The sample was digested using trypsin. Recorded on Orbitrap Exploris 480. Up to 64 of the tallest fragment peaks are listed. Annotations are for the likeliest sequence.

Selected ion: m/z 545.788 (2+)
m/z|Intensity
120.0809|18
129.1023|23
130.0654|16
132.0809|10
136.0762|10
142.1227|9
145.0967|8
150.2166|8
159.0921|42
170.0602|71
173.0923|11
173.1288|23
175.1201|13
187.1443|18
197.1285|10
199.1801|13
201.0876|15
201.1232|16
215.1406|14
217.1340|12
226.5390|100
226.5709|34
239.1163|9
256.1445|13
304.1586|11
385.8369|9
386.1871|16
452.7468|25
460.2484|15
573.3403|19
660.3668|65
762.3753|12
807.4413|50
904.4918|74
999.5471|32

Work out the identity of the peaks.
175.1201 -> y1 | 460.2484 -> y4 | 573.3403 -> y5 | 660.3668 -> y6 | 807.4413 -> y7 | 904.4918 -> y8 | 452.7468 -> y8^2 | 256.1445 -> a2 | 120.0809 -> imm F | 159.0921 -> imm W

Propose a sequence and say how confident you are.
  WPFSLSPTR	confident, 99%

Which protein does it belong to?
Cupin type-1 domain-containing protein (FOMPIDRAFT_281600, S8EDF3, Fomitopsis schrenkii), residues 104 to 112.

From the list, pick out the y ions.
y1, y4, y5, y6, y7 and y8.

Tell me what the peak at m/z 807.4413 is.
That's y7 at m/z 807.4413, in other words the last 7 residues (FSLSPTR), charge 1+.